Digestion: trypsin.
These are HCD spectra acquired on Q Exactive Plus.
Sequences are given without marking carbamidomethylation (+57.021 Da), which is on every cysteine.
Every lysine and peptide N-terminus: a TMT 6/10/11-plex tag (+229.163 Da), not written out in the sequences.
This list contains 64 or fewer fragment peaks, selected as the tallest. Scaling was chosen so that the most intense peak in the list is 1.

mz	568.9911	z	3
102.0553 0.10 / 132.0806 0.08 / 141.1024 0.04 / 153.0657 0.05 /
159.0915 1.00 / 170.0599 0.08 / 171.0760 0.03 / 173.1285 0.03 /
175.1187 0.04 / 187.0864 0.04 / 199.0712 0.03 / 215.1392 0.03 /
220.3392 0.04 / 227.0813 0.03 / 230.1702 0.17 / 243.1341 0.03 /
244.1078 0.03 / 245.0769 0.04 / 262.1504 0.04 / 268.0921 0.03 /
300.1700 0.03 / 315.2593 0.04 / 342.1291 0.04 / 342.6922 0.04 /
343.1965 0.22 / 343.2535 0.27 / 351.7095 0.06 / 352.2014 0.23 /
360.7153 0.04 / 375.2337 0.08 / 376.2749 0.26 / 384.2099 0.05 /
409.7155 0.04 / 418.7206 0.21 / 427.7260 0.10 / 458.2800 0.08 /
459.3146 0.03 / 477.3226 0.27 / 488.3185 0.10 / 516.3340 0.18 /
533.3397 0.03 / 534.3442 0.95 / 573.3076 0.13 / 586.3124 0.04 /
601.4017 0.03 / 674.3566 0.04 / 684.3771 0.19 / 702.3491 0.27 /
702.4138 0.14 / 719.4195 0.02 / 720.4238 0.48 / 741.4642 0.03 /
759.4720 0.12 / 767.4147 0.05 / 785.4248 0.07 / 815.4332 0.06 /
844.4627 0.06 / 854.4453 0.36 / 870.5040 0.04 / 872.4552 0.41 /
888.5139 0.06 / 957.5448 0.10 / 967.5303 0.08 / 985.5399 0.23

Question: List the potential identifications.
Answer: LPEDTSIWGTK (0.99)

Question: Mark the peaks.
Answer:
mz,ion
159.0915,Imm-W
534.3442,y3
720.4238,y4
872.4552,b6
854.4453,b6-H2O
343.2535,b1
477.3226,y2
376.2749,y1
985.5399,b7
352.2014,y4-NH3 2+
684.3771,b4
516.3340,y3-H2O
230.1702,tag ion
702.4138,y4-H2O
102.0553,Imm-E
957.5448,a7
967.5303,b7-H2O
785.4248,b5
351.7095,y4-H2O 2+
844.4627,a6
767.4147,b5-H2O
245.0769,int(ED)
315.2593,a1
360.7153,y4 2+
342.1291,int(PED)
244.1078,int(WG)
459.3146,y2-H2O
300.1700,int(IW)